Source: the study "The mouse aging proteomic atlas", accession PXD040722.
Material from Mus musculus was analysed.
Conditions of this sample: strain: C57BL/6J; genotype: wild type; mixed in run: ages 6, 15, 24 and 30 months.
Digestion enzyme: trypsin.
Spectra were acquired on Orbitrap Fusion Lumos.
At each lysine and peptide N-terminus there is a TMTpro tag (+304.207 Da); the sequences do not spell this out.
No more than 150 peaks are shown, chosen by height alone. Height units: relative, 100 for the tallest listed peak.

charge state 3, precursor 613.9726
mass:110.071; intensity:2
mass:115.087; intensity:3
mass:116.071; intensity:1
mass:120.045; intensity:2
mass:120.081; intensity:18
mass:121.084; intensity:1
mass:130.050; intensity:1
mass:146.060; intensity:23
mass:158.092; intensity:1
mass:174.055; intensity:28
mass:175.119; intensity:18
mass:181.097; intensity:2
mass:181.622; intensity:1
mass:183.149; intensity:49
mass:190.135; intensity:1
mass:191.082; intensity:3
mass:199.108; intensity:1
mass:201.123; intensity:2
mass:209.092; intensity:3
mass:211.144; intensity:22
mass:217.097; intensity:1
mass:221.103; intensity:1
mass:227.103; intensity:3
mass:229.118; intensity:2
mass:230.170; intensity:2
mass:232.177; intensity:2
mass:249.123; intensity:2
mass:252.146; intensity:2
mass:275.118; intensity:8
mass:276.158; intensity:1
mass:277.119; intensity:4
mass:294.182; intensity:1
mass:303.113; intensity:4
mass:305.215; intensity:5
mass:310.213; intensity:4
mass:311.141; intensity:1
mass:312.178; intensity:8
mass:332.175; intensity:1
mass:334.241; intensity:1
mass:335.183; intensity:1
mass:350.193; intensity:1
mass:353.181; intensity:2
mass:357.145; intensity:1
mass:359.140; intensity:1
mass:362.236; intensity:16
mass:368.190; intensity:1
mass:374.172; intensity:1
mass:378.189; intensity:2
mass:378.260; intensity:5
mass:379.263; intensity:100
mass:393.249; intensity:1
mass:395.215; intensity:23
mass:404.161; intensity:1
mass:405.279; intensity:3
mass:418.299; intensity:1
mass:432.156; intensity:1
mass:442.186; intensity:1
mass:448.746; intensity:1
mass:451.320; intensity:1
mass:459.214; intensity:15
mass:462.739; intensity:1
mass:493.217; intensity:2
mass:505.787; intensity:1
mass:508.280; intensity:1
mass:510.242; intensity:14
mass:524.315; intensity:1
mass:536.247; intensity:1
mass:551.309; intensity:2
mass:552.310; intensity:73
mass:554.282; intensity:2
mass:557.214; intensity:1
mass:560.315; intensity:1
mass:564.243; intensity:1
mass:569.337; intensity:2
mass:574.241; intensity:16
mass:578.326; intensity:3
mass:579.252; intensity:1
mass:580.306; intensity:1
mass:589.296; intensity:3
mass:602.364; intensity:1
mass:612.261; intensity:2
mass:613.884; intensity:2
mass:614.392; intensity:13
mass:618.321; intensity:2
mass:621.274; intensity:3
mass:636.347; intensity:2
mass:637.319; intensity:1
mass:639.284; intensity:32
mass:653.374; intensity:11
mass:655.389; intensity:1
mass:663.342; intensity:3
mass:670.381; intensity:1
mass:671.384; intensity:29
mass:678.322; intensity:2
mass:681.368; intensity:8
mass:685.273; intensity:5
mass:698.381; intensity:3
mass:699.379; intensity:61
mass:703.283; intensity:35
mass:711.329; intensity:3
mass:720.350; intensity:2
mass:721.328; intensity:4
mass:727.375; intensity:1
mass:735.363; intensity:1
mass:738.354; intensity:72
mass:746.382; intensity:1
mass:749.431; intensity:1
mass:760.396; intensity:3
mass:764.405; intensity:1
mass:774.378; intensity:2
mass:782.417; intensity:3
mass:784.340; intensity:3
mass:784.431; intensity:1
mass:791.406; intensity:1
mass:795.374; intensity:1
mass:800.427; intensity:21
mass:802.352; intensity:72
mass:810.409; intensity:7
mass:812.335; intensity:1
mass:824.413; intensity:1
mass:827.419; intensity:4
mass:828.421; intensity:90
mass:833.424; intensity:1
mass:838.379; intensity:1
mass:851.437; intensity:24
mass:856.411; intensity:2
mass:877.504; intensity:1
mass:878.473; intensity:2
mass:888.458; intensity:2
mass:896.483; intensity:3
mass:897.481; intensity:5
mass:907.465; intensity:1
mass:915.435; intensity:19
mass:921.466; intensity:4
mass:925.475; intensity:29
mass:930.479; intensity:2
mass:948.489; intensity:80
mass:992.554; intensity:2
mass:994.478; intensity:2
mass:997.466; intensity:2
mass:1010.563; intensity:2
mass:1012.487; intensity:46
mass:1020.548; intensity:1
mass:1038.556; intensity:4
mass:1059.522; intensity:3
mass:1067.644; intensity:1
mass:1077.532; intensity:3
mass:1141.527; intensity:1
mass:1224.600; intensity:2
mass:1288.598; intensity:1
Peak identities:
- y_1 +R, 175.119
- y_2 +H, 312.178
- y_3 +M(+15.99), 459.214
- y_4 +D, 574.241
- y_5 +E, 703.283
- y_6 +V, 802.352
- y_7 +I, 915.435
- y_8 +P, 1012.487
- y_9 +E, 1141.527
- y_10 +F, 1288.598
- b_1 +G, 362.236
- b_2 +W(+3.99), 552.310
- b_3 +F, 699.379
- b_4 +E, 828.421
- b_5 +P, 925.475
- b_6 +I, 1038.556
- y_1-NH3, 158.092
- y_3-CH4SO, 395.215
- y_3-NH3, 442.186
- y_4-CH4SO, 510.242
- y_4-NH3, 557.214
- y_5-CH4SO, 639.284
- y_5-H2O, 685.273
- y_6-CH4SO, 738.354
- y_6-H2O, 784.340
- y_7-CH4SO, 851.437
- y_8-CH4SO, 948.489
- y_8-H2O, 994.478
- y_9-CH4SO, 1077.532
- y_10-CH4SO, 1224.600
- b_3-H2O, 681.368
- b_4-H2O, 810.409
- b_5-H2O, 907.465
- b_6-H2O, 1020.548
- a_1, 334.241
- a_2, 524.315
- a_3, 671.384
- a_4, 800.427
- a_5, 897.481
- a_6, 1010.563
- PI-CO internal, 183.149
- EP-CO internal, 199.108
- VE-CO internal, 201.123
- EP-H2O internal, 209.092
- PI internal, 211.144
- EP internal, 227.103
- VE internal, 229.118
- FE-CO internal, 249.123
- FE internal, 277.119
- PIV internal, 310.213
- FEP internal, 374.172
- PIVED internal, 554.282
- W(+3.99)FEP internal, 564.243
- imm(H), 110.071
- imm(F), 120.081
- intact tag, 305.215
- imm(F) M+1, 121.084
Candidates, best first: {"GW(+3.99)FEPIVEDM(+15.99)HR": "fairly high"}
Elemental formula: C76[13C]7H123N19[15N]2O24S
Error: +0.7 ppm
Share of listed intensity explained: 75%
Bonds covered: 11 of 11
Protein match: Apolipoprotein E (Apoe, P08226)
Measured neutral mass: 1838.896 Da